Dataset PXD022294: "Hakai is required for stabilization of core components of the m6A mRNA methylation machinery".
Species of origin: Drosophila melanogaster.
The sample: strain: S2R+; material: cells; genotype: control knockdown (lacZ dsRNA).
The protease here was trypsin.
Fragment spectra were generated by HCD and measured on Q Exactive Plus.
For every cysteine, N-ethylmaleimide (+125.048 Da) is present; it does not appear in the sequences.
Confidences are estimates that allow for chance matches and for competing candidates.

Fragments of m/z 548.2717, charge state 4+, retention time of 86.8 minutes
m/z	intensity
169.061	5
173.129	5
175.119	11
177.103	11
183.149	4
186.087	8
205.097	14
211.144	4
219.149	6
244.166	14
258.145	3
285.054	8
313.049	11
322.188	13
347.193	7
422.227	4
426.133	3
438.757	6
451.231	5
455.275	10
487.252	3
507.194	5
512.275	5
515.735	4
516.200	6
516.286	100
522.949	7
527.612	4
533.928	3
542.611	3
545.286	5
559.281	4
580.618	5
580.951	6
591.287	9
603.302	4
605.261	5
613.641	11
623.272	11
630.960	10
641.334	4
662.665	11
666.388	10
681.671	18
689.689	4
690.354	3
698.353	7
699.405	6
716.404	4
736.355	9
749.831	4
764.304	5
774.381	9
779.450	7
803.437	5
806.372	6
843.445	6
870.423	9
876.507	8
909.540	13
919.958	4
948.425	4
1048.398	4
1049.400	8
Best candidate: FGFVDTQKEDM(ox)PPEHIRK [probable]
PTMs: oxidation on M11 | Chemical formula: C97H148N26O30S | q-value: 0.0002 | Residues the ladder does not order: D5-Q7, K8-D10, P13-K18
Ion assignments: a2 = 177.103, b2 = 205.097, y7(2+) = 438.757, b4 = 451.231, TQKE internal = 487.252, y8(2+) = 512.275, y14(3+) = 580.618, y14(3+) 13C = 580.951, y15(3+) = 613.641, y16(3+) = 662.665, y17(3+) = 681.671, y11(2+) = 698.353, y6 = 779.450, y14(2+) = 870.423, y7 = 876.507, y15(2+) = 919.958